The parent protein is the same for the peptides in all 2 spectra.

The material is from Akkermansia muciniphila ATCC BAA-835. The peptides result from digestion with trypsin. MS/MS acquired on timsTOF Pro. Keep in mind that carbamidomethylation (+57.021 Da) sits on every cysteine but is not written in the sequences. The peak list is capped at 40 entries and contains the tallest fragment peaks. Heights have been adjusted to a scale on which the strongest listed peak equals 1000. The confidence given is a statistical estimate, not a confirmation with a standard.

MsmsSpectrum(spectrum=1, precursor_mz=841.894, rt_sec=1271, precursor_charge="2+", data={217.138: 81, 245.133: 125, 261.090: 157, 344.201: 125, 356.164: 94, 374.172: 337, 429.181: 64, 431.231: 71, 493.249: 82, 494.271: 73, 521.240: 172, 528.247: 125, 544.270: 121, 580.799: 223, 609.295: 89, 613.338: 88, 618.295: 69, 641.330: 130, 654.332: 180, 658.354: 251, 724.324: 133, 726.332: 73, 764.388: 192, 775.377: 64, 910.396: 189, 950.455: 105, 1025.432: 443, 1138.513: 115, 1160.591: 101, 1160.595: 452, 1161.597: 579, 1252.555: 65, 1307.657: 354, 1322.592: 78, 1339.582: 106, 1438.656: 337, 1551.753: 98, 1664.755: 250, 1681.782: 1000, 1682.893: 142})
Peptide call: MLVSNIDWDDYVGR
Probability: 0.99
Peak labels: a2 = 217.138, b2 = 245.133, b3 = 344.201, b4 = 431.231, y4 = 494.271, b5-NH3 = 528.247, y5 = 609.295, b6-NH3 = 641.330, b6 = 658.354, y6 = 724.324, y7 = 910.396, y8 = 1025.432, y9 = 1138.513, y10 = 1252.555, y11 = 1339.582, y12 = 1438.656, y13 = 1551.753
Apparently also in the isolation window: EMIFPLGEPNTAYAK, charge 2, m/z 840.92; its peaks: b2 = 261.090, b3 = 374.172, b4 = 521.240, b5 = 618.295, y7 = 764.388, y9 = 950.455, y11 = 1160.591, y12 = 1307.657

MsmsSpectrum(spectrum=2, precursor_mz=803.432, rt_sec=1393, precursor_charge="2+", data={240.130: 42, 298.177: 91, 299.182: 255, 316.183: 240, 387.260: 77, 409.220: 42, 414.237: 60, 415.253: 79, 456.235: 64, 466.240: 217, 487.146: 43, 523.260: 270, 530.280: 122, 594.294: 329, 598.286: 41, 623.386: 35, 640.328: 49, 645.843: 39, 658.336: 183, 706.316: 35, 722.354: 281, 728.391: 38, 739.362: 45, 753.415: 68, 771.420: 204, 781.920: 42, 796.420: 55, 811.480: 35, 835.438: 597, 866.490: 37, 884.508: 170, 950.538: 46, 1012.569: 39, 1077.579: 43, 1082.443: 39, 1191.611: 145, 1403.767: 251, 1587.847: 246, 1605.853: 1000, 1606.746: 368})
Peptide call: TTLVDQLLQAGGAYR
Probability: 0.99
Peak labels: b3-H2O = 298.177, b3 = 316.183, a4 = 387.260, y3 = 409.220, b4 = 415.253, y4 = 466.240, y5 = 523.260, b5 = 530.280, y6 = 594.294, b6-H2O = 640.328, y12++ = 645.843, b6 = 658.336, y7 = 722.354, b7-H2O = 753.415, b7 = 771.420, y8 = 835.438, b8-H2O = 866.490, b8 = 884.508, b9 = 1012.569, y11 = 1191.611, y13 = 1403.767, precursor = 1605.853

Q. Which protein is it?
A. Large ribosomal subunit assembly factor BipA (bipA, B2UQ24).

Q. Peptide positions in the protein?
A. TTLVDQLLQAGGAYR (21-35), MLVSNIDWDDYVGR (211-224).

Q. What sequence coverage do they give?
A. 5% (29 of 611 residues).